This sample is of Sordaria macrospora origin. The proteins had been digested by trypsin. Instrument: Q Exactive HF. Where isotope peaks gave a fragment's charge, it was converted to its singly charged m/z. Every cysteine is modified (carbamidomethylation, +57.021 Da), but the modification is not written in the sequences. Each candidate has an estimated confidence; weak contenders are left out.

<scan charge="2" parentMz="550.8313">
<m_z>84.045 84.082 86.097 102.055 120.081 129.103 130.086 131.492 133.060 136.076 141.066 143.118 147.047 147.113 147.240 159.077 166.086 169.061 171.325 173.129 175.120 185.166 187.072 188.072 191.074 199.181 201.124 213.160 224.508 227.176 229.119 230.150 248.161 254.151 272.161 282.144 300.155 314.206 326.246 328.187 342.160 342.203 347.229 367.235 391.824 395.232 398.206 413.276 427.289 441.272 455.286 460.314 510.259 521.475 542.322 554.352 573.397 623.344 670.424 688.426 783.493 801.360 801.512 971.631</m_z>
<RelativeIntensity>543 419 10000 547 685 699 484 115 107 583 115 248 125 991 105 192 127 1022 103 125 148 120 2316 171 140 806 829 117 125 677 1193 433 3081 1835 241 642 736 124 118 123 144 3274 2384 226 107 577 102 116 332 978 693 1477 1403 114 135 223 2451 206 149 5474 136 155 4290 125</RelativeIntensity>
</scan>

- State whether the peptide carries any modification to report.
  The answer is no.

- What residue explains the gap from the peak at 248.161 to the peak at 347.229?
  Spacing 99.068 -> valine (V), residue mass 99.068.

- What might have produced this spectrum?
  EGILDLLVTK (99%)

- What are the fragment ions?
  immonium L/I = 86.097, y6+ = 688.426, y7+ = 801.512, int(ILD) = 342.203, y2+ = 248.161, y5+ = 573.397, y3+ = 347.229, b2+ = 187.072, y4+ = 460.314, b5-H2O+ = 510.259, int(LD) = 229.119, b2-H2O+ = 169.061, y1+ = 147.113, int(DLLV) = 441.272, int(VT) = 201.124, int(IL-CO) = 199.181, b3+ = 300.155, y1-H2O+ = 129.103, int(ILDL) = 455.286, int(IL) = 227.176, b3-H2O+ = 282.144, b4-H2O+ = 395.232, a1+ = 102.055, immonium E-H2O = 84.045, y1-NH3+ = 130.086, y2-H2O+ = 230.150, immonium K-NH3 = 84.082, a3+ = 272.161, b6-H2O+ = 623.344, a2+ = 159.077, b2+ isotope = 188.072, y7-H2O+ = 783.493, precursor-NH3++ = 542.322, int(VT-CO) = 173.129, int(LVT) = 314.206, int(LV-CO) = 185.166, int(LLV) = 326.246, int(LV) = 213.160

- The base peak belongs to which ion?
  m/z 86.097 corresponds to immonium L/I, i.e. the immonium ion of leucine or isoleucine.

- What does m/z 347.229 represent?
  Peak m/z 347.229 -> y3+: the last 3 residues (VTK), charge 1+.

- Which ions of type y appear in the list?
  y1, y2, y3, y4, y5, y6 and y7.